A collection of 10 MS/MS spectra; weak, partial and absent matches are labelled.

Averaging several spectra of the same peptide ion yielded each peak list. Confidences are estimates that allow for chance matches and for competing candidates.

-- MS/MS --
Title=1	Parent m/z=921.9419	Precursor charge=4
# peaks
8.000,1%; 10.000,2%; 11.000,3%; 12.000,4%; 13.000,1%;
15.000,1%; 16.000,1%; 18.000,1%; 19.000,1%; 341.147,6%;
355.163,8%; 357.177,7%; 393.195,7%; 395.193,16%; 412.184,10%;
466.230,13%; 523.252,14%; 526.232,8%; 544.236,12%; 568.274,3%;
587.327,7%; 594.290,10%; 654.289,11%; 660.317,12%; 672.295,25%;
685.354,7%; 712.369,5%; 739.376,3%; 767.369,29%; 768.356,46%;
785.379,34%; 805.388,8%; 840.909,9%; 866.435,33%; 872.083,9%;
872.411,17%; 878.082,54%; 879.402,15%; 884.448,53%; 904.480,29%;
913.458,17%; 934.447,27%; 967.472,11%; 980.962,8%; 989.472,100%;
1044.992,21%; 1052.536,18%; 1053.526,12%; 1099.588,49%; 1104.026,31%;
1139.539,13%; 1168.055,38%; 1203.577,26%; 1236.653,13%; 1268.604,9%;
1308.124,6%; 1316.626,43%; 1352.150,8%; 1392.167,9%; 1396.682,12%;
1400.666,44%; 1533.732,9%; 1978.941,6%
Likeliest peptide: QATGADQLVPAPEAGATQ[+0.9840]PAEFHC[+57.0215]HPSNTINALNR [tentative, 55%]; or QATGADQ[+0.9840]LVPAPEAGATQPAEFHC[+57.0215]HPSNTINALNR [doubtful, 35%]
These differ only in where the modification sits.
From protein: Low-affinity inorganic phosphate transporter PitA (pitA, P0AFJ7) | Taxon: Escherichia coli
Labelled peaks, taking the likeliest candidate: 341.147 = b_4-NH3, 355.163 = internal PEAG, 357.177 = internal DQL, 395.193 = internal PAPE, 412.184 = b_5-NH3, 466.230 = y_12³⁺, 523.252 = internal PAPEAG, 526.232 = b_6-H2O, 544.236 = b_6, 587.327 = y_5, 654.289 = b_7-H2O, 672.295 = b_7, 767.369 = y_13²⁺, 768.356 = b_8-NH3, 785.379 = b_8, 840.909 = y_14²⁺, 866.435 = b_9-H2O, 884.448 = b_9, 934.447 = y_26³⁺, 967.472 = y_27³⁺, 980.962 = y_17-NH3²⁺, 989.472 = y_17²⁺, 1044.992 = y_18-H2O²⁺, 1052.536 = b_11, 1053.526 = b_11 iso1, 1099.588 = y_10, 1236.653 = y_11, 1268.604 = y_23²⁺, 1308.124 = y_24-H2O²⁺, 1392.167 = y_26-H2O²⁺, 1396.682 = y_12, 1533.732 = y_13

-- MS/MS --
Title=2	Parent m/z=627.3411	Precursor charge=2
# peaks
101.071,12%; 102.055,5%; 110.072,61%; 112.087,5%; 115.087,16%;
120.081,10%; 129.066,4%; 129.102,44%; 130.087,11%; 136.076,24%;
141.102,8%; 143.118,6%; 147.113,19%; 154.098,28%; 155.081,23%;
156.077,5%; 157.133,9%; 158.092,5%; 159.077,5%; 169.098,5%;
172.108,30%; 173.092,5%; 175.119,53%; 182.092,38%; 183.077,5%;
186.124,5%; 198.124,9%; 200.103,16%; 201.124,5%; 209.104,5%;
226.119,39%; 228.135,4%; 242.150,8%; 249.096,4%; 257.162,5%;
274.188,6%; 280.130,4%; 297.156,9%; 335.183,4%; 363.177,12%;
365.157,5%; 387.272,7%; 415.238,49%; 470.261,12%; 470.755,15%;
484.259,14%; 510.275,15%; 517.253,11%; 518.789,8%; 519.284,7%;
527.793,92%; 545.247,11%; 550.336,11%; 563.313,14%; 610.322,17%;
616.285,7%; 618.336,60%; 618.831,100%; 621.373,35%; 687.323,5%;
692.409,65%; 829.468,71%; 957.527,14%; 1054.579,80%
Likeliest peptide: QAPQHAAYLVR [confident, 99%]
Chemical formula: C56H88N18O15 | Calculated mass: 1252.6677 Da | Share of listed intensity explained: 77% | From protein: Guanosine-5'-triphosphate,3'-diphosphate pyrophosphatase (gppA, P25552) | Taxon: Escherichia coli
Labelled peaks: 101.071 = a_1, 110.072 = imm. H, 112.087 = imm. R-NH3, 136.076 = imm. Y, 141.102 = internal AP-CO, 158.092 = y_1-NH3, 169.098 = internal AP, 172.108 = a_2, 175.119 = y_1, 182.092 = b_2-H2O, 183.077 = b_2-NH3, 198.124 = internal PQ-CO, 200.103 = b_2, 209.104 = internal HA, 226.119 = internal PQ, 257.162 = y_2-NH3, 274.188 = y_2, 280.130 = b_3-NH3, 297.156 = b_3, 363.177 = internal PQH, 387.272 = y_3, 415.238 = y_7²⁺, 470.755 = y_8-NH3²⁺, 519.284 = y_9-NH3²⁺, 527.793 = y_9²⁺, 545.247 = b_5-NH3, 550.336 = y_4, 563.313 = y_10²⁺, 616.285 = b_6-NH3, 618.336 = precursor-H2O²⁺, 618.831 = precursor-NH3²⁺, 621.373 = y_5, 687.323 = b_7-NH3, 692.409 = y_6, 829.468 = y_7, 957.527 = y_8, 1054.579 = y_9

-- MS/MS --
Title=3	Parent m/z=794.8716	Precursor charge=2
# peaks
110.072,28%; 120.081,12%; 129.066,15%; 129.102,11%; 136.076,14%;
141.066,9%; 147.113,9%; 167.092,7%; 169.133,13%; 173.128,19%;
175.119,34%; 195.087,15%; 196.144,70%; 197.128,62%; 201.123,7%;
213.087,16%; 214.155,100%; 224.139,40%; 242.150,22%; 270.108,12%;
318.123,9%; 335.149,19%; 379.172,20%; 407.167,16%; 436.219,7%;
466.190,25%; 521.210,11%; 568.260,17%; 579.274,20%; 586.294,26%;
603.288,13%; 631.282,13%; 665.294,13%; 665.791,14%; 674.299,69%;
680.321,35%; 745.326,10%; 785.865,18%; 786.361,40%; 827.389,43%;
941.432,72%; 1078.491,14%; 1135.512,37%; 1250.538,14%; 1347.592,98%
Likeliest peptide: QLPDGHNFTLMC[+57.0215]R [confident, 99%]
Chemical formula: C67H105N21O20S2 | Calculated mass: 1587.7286 Da | Share of listed intensity explained: 76% | From protein: Uncharacterized protein YciO (yciO, P0AFR4) | Taxon: Escherichia coli
Labelled peaks: 110.072 = imm. H, 120.081 = imm. F, 167.092 = internal GH-CO, 175.119 = y_1, 195.087 = internal GH, 213.087 = internal PD, 214.155 = a_2, 224.139 = b_2-H2O, 242.150 = b_2, 270.108 = internal PDG, 318.123 = y_2-NH3, 335.149 = y_2, 407.167 = internal PDGH, 436.219 = b_4-H2O, 466.190 = y_3, 521.210 = internal PDGHN, 568.260 = y_9²⁺, 579.274 = y_4, 631.282 = b_6-NH3, 665.294 = y_11-H2O²⁺, 665.791 = y_11-NH3²⁺, 674.299 = y_11²⁺, 680.321 = y_5, 745.326 = b_7-NH3, 785.865 = precursor-H2O²⁺, 786.361 = precursor-NH3²⁺, 827.389 = y_6, 941.432 = y_7, 1078.491 = y_8, 1135.512 = y_9, 1250.538 = y_10, 1347.592 = y_11

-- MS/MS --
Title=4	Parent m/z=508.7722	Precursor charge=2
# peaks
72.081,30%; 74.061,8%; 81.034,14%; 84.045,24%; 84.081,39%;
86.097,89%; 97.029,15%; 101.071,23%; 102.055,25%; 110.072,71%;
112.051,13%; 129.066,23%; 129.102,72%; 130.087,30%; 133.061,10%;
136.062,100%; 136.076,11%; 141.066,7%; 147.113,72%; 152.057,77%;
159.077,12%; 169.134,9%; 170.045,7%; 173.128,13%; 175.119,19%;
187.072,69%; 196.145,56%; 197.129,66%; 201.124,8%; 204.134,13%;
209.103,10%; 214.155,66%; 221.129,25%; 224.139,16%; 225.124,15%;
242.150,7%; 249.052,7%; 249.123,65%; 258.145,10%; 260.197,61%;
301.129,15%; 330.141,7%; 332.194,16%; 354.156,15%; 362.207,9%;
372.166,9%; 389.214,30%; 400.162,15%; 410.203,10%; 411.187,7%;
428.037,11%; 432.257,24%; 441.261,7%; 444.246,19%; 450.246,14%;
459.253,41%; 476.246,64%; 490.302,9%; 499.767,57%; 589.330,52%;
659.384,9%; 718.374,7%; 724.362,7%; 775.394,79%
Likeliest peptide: QIGELSGGQK [confident, 99%]
Chemical formula: C42H73N13O16 | Calculated mass: 1015.5298 Da | Share of listed intensity explained: 45%
Labelled peaks: 84.045 = imm. E-H2O, 84.081 = imm. K-NH3, 86.097 = imm. L/I, 101.071 = a_1, 102.055 = imm. E, 129.102 = y_1-H2O, 130.087 = y_1-NH3, 147.113 = y_1, 214.155 = a_2, 224.139 = b_2-H2O, 225.124 = b_2-NH3, 242.150 = b_2, 258.145 = y_2-NH3, 330.141 = internal SGGQ, 332.194 = y_3, 389.214 = y_4, 410.203 = b_4-H2O, 411.187 = b_4-NH3, 476.246 = y_5, 499.767 = precursor-H2O²⁺, 589.330 = y_6, 718.374 = y_7, 724.362 = b_8-H2O, 775.394 = y_8

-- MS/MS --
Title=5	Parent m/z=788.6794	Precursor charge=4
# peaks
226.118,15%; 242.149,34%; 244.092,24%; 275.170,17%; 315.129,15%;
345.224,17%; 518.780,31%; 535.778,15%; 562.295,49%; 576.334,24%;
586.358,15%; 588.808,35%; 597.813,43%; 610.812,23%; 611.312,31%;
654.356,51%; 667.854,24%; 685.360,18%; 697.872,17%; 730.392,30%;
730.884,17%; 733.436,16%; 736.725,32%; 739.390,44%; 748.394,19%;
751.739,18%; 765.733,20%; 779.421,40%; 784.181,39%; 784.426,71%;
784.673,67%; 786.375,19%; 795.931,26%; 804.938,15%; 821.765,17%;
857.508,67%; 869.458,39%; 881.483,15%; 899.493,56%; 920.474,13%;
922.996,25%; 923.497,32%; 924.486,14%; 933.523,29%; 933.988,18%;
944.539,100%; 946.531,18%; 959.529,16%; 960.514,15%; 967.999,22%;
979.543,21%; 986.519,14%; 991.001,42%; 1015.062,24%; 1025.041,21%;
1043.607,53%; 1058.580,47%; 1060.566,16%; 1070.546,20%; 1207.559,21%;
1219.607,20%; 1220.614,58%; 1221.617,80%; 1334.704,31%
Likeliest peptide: RAAELSGLTHSAISTIEQDKVSPAISTLQK [confident, 99%]
Chemical formula: C135H231N39O47 | Calculated mass: 3150.6885 Da | Share of listed intensity explained: 67% | From protein: HTH-type transcriptional regulator PuuR (puuR, P0A9U6) | Taxon: Escherichia coli
Labelled peaks: 242.149 = internal LQ, 244.092 = internal QD, 275.170 = y_2, 518.780 = b_10²⁺, 562.295 = b_11²⁺, 576.334 = y_5, 586.358 = y_11²⁺, 588.808 = b_12-H2O²⁺, 597.813 = b_12²⁺, 611.312 = b_6-NH3, 654.356 = b_13²⁺, 685.360 = b_7, 697.872 = b_14²⁺, 736.725 = b_21³⁺, 739.390 = b_15-H2O²⁺, 748.394 = b_15²⁺, 751.739 = y_21³⁺, 765.733 = b_22³⁺, 784.181 = precursor-H2O⁴⁺, 784.426 = precursor-NH3⁴⁺, 784.673 = precursor-NH3⁴⁺ iso1, 795.931 = b_16-H2O²⁺, 804.938 = b_16²⁺, 821.765 = b_24³⁺, 857.508 = y_8, 869.458 = b_17²⁺, 881.483 = b_9-H2O, 899.493 = b_9, 922.996 = y_17²⁺, 923.497 = y_17²⁺ iso1, 924.486 = b_18-H2O²⁺, 944.539 = y_9, 979.543 = y_18²⁺, 991.001 = b_19²⁺, 1015.062 = y_19²⁺, 1043.607 = y_10, 1058.580 = y_20²⁺

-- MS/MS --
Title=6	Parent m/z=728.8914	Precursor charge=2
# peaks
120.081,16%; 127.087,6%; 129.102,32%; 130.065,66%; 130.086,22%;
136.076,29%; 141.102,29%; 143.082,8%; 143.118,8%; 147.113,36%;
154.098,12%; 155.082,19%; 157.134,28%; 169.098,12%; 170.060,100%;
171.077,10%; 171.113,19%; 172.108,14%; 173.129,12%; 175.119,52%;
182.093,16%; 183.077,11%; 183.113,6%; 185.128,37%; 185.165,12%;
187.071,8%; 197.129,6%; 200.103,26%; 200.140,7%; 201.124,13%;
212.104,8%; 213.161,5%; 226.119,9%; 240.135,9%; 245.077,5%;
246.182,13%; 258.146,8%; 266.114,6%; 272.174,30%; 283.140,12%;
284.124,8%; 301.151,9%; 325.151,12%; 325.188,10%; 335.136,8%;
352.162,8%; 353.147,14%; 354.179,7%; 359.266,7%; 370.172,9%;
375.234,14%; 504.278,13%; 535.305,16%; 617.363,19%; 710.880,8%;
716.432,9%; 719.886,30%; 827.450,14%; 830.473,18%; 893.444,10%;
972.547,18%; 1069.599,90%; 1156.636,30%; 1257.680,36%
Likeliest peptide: QATSPAANVLETVR [confident, 99%]
Chemical formula: C61H105N19O22 | Calculated mass: 1455.7682 Da | Share of listed intensity explained: 39% | From protein: Aminopeptidase N (pepN, P04825) | Taxon: Escherichia coli
Labelled peaks: 172.108 = a_2, 175.119 = y_1, 182.093 = b_2-H2O, 183.077 = b_2-NH3, 200.103 = b_2, 240.135 = internal PAA, 283.140 = b_3-H2O, 284.124 = b_3-NH3, 301.151 = b_3, 354.179 = internal PAAN, 370.172 = b_4-H2O, 375.234 = y_3, 504.278 = y_4, 535.305 = y_10²⁺, 617.363 = y_5, 716.432 = y_6, 719.886 = precursor-H2O²⁺, 830.473 = y_7, 972.547 = y_9, 1069.599 = y_10, 1156.636 = y_11, 1257.680 = y_12

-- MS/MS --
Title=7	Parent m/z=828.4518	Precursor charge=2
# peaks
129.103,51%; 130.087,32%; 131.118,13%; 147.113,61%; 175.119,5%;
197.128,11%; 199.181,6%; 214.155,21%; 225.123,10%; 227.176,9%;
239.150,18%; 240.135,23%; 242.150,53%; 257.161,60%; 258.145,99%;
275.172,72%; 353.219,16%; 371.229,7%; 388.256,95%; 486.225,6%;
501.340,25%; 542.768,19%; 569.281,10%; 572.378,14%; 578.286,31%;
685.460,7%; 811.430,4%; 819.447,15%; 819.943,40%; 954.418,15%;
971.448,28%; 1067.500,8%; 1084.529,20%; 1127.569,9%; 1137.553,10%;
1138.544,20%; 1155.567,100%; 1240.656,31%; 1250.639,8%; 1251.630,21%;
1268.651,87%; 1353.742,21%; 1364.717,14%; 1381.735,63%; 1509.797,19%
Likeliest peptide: QLAERDEELAILQK [confident, 99%]
Chemical formula: C71H122N20O25 | Calculated mass: 1654.8890 Da | Share of listed intensity explained: 93%
Labelled peaks: 129.103 = y_1-H2O, 130.087 = y_1-NH3, 147.113 = y_1, 199.181 = internal IL-CO, 214.155 = a_2, 225.123 = b_2-NH3, 227.176 = internal IL, 242.150 = b_2, 257.161 = y_2-H2O, 258.145 = y_2-NH3, 275.172 = y_2, 371.229 = y_3-NH3, 388.256 = y_3, 486.225 = b_8²⁺, 501.340 = y_4, 542.768 = b_9²⁺, 569.281 = b_10-H2O²⁺, 572.378 = y_5, 578.286 = b_10²⁺, 685.460 = y_6, 819.447 = precursor-H2O²⁺, 819.943 = precursor-NH3²⁺, 954.418 = b_8-NH3, 971.448 = b_8, 1067.500 = b_9-NH3, 1084.529 = b_9, 1127.569 = a_10, 1137.553 = b_10-H2O, 1138.544 = b_10-NH3, 1155.567 = b_10, 1240.656 = a_11, 1250.639 = b_11-H2O, 1251.630 = b_11-NH3, 1268.651 = b_11, 1353.742 = a_12, 1364.717 = b_12-NH3, 1381.735 = b_12, 1509.797 = b_13

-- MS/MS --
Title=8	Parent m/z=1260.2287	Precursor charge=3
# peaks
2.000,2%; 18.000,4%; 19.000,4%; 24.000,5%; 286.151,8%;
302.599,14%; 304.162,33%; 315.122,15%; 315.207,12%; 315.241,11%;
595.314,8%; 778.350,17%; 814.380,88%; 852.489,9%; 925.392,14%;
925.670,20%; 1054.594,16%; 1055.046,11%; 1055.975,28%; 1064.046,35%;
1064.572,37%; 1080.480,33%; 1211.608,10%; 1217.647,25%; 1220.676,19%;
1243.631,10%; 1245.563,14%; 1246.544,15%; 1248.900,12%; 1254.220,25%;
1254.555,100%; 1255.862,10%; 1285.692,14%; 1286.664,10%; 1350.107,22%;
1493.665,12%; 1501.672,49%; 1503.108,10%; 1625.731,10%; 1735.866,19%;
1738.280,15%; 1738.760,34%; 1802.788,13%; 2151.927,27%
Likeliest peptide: REAYAADITYGTNNEYGFDYLRDNMAFSPEER [tentative, 60%]
Labelled peaks: 286.151 = b_2, 304.162 = y_2, 814.380 = y_13²⁺, 1080.480 = y_9, 1254.220 = precursor-H2O³⁺, 1254.555 = precursor-NH3³⁺, 1350.107 = b_23²⁺, 1501.672 = y_25²⁺, 1738.280 = b_30²⁺, 1738.760 = y_30-NH3²⁺, 1802.788 = b_31²⁺, 2151.927 = b_19

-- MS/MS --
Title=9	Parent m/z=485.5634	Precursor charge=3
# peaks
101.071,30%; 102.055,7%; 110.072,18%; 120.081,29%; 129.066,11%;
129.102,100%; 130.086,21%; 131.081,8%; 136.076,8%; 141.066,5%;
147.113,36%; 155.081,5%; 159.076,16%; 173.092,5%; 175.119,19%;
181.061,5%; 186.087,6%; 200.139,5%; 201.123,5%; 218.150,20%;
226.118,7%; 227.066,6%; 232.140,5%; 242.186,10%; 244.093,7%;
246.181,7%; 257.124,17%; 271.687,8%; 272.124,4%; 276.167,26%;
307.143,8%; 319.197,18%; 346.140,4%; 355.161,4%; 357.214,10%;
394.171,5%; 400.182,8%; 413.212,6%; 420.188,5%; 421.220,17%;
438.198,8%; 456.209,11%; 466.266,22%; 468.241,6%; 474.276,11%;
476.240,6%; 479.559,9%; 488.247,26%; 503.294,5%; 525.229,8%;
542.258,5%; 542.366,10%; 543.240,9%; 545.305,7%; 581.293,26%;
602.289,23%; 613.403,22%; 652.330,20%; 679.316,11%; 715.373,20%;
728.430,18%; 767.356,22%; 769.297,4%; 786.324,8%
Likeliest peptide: QDKTSQDADFTAK [confident, 99%]
Chemical formula: C60H95N17O25 | Calculated mass: 1453.6685 Da | Share of listed intensity explained: 48% | From protein: Sec-independent protein translocase protein TatA (tatA, P69428) | Taxon: Escherichia coli
Labelled peaks: 101.071 = a_1, 120.081 = imm. F, 129.102 = y_1-H2O, 130.086 = y_1-NH3, 147.113 = y_1, 200.139 = y_2-H2O, 201.123 = y_2-NH3, 218.150 = y_2, 227.066 = b_2-NH3, 244.093 = b_2, 272.124 = b_5-NH3²⁺, 319.197 = y_3, 355.161 = b_3-NH3, 456.209 = b_4-NH3, 466.266 = y_4, 479.559 = precursor-H2O³⁺, 543.240 = b_5-NH3, 581.293 = y_5, 652.330 = y_6, 767.356 = y_7, 786.324 = b_7-NH3

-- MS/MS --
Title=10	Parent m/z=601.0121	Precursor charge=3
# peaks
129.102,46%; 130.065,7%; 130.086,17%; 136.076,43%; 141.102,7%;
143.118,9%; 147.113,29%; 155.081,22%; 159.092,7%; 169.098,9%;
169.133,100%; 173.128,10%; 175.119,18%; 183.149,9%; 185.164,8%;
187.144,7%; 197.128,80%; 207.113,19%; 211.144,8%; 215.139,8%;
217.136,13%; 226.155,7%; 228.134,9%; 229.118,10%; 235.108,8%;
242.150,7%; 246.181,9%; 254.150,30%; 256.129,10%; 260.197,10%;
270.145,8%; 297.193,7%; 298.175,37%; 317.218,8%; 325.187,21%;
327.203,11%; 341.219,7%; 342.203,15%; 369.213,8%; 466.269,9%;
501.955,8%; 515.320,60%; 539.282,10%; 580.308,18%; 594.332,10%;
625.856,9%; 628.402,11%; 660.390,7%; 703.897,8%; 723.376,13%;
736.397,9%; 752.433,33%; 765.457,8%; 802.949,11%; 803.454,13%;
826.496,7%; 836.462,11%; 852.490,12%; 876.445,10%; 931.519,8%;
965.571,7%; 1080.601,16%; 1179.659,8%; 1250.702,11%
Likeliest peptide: PVTPGVAVDLSHIPTAVK [confident, 99%]
Chemical formula: C82H137N21O24 | Calculated mass: 1800.0145 Da | Share of listed intensity explained: 70% | From protein: Malate dehydrogenase (mdh, P61889) | Taxon: Escherichia coli
Labelled peaks: 129.102 = y_1-H2O, 130.086 = y_1-NH3, 147.113 = y_1, 155.081 = internal PG, 169.133 = a_2, 183.149 = internal IP-CO, 197.128 = b_2, 211.144 = internal IP, 228.134 = internal GVA, 229.118 = internal DL, 246.181 = y_2, 254.150 = internal PGV, 256.129 = internal TPG, 270.145 = internal PTA, 298.175 = b_3, 317.218 = y_3, 325.187 = internal PGVA, 327.203 = internal GVAV, 369.213 = internal PTAV, 501.955 = y_15³⁺, 515.320 = y_5, 539.282 = internal PGVAVD, 625.856 = y_12²⁺, 628.402 = y_6, 703.897 = y_14²⁺, 752.433 = y_15²⁺, 765.457 = y_7, 802.949 = y_16²⁺, 803.454 = y_16²⁺ iso1, 836.462 = b_9, 852.490 = y_8, 931.519 = b_10-H2O, 965.571 = y_9, 1080.601 = y_10, 1179.659 = y_11, 1250.702 = y_12

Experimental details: The biological material was derived from Escherichia coli. Fragmentation was done with HCD.